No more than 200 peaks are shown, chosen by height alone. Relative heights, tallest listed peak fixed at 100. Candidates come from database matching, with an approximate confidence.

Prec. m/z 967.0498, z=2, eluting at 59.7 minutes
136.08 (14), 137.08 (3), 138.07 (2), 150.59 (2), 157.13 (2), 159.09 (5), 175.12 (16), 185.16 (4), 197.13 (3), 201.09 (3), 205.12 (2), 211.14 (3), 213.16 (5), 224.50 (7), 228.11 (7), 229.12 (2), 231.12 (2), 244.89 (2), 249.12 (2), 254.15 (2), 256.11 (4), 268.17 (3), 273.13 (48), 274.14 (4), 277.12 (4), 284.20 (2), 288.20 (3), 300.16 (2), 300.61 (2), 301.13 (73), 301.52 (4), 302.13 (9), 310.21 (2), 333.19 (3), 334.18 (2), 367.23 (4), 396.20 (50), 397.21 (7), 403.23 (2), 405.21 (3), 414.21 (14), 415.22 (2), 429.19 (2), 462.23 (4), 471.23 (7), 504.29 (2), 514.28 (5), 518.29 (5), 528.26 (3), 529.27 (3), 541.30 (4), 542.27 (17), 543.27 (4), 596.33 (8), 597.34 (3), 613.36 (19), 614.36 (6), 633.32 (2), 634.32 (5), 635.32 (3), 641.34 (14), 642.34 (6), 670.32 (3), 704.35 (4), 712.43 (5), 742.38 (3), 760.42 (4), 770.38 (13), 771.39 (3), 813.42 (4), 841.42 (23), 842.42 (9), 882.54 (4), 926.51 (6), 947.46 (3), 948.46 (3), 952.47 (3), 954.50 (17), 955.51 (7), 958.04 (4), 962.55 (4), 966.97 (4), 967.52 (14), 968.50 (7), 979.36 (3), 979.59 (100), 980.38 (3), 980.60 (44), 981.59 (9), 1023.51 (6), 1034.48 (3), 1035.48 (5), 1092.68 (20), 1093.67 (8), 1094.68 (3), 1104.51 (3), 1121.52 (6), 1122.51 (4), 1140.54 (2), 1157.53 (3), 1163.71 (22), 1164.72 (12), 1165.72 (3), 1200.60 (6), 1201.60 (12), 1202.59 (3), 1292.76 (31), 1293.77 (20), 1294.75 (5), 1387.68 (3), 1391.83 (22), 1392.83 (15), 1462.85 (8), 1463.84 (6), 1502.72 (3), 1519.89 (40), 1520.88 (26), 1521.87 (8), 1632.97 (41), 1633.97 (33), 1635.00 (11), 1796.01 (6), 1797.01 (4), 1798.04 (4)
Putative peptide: HYIGAVEAIPGIVPLVER (confident)
PTMs: none
Chemical formula: C90H145N23O24
Mass error: +0.9 ppm
Protein's organism: Streptomyces peucetius
Precursor neutral mass: 1932.085 Da
Order not shown by the fragments: G11-I12, P14-L15, V16-E17
Fragment annotation:
y1 175.12
y3 403.23
y5 613.36
y6 712.43
y8 882.54
y9 979.59
y10 1092.68
y11 1163.71
y12 1292.76
y13 1391.83
y14 1462.85
y15 1519.89
y16 1632.97
y17 1796.01
b2 301.13
b3 414.21
b4 471.23
b5 542.27
b6 641.34
b7 770.38
b8 841.42
b9 954.50
y5-NH3 596.33
y9-NH3 962.55
b3-H2O 396.20
a2 273.13
a5 514.28
a8 813.42
a9 926.51
prec-H2O++ 958.04
int(IV-CO) 185.16
int(VP) 197.13
int(EA) 201.09
int(IP) 211.14
int(IV) 213.16
int(VE) 229.12
int(IPG) 268.17
int(AVE) 300.16
int(IVP) 310.21
int(PGIV) 367.23
int(YIGA) 405.21
immonium Y 136.08
immonium Y isotope 137.08
a2 isotope 274.14
b2 isotope 302.13
b3-H2O isotope 397.21
b3 isotope 415.22
b5 isotope 543.27
y5 isotope 614.36
b7 isotope 771.39
b8 isotope 842.42
b9 isotope 955.51
y9 isotope 980.60
y9 2nd isotope 981.59
y11 isotope 1164.72
y11 2nd isotope 1165.72
y12 isotope 1293.77
y13 isotope 1392.83
y16 isotope 1633.97
y17 isotope 1797.01

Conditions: Sample organism: Streptomyces peucetius subsp. caesius. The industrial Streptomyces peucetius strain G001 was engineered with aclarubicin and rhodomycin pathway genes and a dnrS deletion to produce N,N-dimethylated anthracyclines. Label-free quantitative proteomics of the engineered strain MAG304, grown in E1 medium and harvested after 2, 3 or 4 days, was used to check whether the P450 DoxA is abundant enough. The peptides come from proteins digested with trypsin. MS2 spectra: HCD, acquired on Q Exactive HF.